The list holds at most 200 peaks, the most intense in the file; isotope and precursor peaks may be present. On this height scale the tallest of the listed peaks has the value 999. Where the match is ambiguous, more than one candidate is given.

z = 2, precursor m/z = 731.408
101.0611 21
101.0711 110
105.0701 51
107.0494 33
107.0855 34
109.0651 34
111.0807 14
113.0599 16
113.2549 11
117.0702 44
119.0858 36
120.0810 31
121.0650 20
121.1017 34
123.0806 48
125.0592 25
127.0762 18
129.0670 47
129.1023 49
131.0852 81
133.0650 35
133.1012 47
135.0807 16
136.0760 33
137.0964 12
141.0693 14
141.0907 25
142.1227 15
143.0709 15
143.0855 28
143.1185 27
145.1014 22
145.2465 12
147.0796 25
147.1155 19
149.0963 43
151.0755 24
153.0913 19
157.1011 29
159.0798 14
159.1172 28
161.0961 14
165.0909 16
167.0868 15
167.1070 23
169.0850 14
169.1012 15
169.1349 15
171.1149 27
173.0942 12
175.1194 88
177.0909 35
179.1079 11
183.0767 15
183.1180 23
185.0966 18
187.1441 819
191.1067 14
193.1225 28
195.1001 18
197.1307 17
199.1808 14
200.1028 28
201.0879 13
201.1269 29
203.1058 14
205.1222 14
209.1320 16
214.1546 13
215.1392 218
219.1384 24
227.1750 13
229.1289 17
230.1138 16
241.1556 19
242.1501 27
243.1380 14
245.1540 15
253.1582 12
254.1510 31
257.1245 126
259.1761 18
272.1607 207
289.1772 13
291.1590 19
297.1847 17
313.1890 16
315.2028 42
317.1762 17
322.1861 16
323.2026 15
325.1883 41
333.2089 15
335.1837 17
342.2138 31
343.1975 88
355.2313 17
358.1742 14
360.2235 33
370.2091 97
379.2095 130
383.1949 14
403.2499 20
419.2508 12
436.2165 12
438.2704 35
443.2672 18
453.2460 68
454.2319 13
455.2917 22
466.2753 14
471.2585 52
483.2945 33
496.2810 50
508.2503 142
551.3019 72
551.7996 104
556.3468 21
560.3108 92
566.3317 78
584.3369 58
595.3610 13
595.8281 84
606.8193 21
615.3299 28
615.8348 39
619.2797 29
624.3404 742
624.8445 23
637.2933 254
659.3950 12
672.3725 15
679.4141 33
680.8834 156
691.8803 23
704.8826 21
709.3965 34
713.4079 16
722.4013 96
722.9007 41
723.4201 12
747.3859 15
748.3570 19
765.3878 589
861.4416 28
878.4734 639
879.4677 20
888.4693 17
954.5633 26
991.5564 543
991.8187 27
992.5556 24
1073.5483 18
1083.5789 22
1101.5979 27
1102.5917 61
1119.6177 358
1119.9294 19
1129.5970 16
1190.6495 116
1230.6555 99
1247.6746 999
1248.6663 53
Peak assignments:
101.0711 imm(Q)
120.0810 imm(F)
129.0670 internal GA
175.1194 y_1
187.1441 a_2
197.1307 b_2-H2O
199.1808 internal LL-CO
200.1028 internal AQ
214.1546 internal QL-CO
215.1392 b_2
227.1750 internal LL
242.1501 internal QL
254.1510 b_3-H2O
257.1245 internal GAQ
272.1607 b_3
313.1890 internal AQL
315.2028 a_4
322.1861 y_2
325.1883 b_4-H2O
343.1975 b_4
355.2313 internal QLL
370.2091 internal IGAQ
379.2095 y_3
383.1949 y_6^2+
453.2460 b_5-H2O
454.2319 b_5-NH3
471.2585 b_5
496.2810 y_8^2+
508.2503 y_4
551.3019 y_9-H2O^2+
551.7996 y_9-NH3^2+
556.3468 a_6
560.3108 y_9^2+
566.3317 b_6-H2O
584.3369 b_6
595.8281 y_10^2+
615.3299 y_11-H2O^2+
615.8348 y_11-H2O^2+ iso1
619.2797 y_5-H2O
624.3404 y_11^2+
624.8445 y_11^2+ iso1
637.2933 y_5
672.3725 y_12-NH3^2+
679.4141 b_7-H2O
680.8834 y_12^2+
722.4013 parent-H2O^2+
722.9007 parent-H2O^2+ iso1
748.3570 y_6-NH3
765.3878 y_6
861.4416 y_7-NH3
878.4734 y_7
954.5633 b_9
991.5564 y_8
992.5556 y_8 iso1
1101.5979 y_9-H2O
1102.5917 y_9-NH3
1119.6177 y_9
1190.6495 y_10
1230.6555 y_11-NH3
1247.6746 y_11
ID: TIGAQLLKEEGFR (confident)
Modifications: none | Elemental formula: C65H108N18O20 | Calculated monoisotopic mass: 1460.7987 Da | Explained intensity: 78% | Cleavages seen: 12 of 12 | Protein's organism: Saccharomyces cerevisiae | Residues the ladder does not order: none

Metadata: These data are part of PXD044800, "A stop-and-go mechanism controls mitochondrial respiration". The biological material was derived from Saccharomyces cerevisiae. Recorded for this sample: material: mitochondria. Digestion enzyme: trypsin. The data come from Orbitrap Exploris 480.